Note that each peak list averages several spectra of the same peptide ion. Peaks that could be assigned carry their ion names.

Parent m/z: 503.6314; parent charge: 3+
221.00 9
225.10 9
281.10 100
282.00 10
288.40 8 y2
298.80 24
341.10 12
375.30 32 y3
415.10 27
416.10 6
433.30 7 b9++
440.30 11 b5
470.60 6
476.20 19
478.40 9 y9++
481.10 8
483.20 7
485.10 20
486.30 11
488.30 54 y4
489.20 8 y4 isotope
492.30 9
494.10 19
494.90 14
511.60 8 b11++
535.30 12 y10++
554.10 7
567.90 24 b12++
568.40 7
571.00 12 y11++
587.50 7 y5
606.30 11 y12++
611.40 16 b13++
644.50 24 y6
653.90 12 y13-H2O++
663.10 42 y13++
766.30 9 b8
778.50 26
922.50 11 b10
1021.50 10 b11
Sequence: ALLAANPDVGVLSIR (99%)
Chemical formula: C67H117N19O20
Explained intensity: 48%
Bonds covered: 11 of 14
Protein match: Probable sulfite reductase [NADPH] flavoprotein component (SPCC584.01c, Q09878)

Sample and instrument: Sample source (organism): Schizosaccharomyces pombe. Fragmentation was carried out by CID. Expect fragment mass errors of up to 0.5 m/z.